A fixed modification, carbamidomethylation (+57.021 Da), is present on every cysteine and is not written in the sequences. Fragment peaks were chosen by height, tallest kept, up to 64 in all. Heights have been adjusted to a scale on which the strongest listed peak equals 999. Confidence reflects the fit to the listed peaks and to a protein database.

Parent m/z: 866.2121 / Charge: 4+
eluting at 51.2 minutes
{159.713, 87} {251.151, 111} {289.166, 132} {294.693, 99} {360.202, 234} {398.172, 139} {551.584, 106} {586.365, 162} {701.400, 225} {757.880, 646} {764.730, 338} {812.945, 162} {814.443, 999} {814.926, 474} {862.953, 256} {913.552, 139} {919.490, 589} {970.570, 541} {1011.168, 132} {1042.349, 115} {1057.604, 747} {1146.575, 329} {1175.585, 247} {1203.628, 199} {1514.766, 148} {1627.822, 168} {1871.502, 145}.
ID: LHETLSEHIDPLELPLPDANGLSGVIDLLANR
Certainty: probable
PTMs: none
Molecular formula: C153H249N41O50
Theoretical neutral mass: 3460.8202 Da
Mass error: -0.3 ppm
Share of listed intensity explained: 69%
Bonds covered: 14 of 31
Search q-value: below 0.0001
Source protein: Elongation factor G (fusA1, A0A0D8FYU7)
Stretches of unproven order: L1-H2, E3-D10, P11-E13, P17-G21, V25-I26, N31-R32
Peaks accounted for: 1057.604 (y10), 757.880 (b13²⁺), 919.490 (b16²⁺), 970.570 (y9), 764.730 (b21³⁺), 1146.575 (b21²⁺), 862.953 (b15²⁺), 1175.585 (b10), 360.202 (y3), 701.400 (y6), 1627.822 (b14), 586.365 (y5), 812.945 (y16²⁺), 1514.766 (b13), 913.552 (y8), 398.172 (internal PDAN), 289.166 (y2), 251.151 (b2)

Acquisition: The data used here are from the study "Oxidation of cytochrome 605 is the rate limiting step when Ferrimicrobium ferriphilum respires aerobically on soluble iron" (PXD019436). Biological source: Ferrimicrobium acidiphilum DSM 19497. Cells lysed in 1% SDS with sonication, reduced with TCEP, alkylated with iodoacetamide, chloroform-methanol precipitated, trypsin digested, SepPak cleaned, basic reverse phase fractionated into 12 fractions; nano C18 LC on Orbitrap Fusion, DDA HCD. The sample: strain: DSM 19497; material: cells. For digestion, trypsin was used. Acquisition details: instrument Orbitrap Fusion, fragmentation HCD.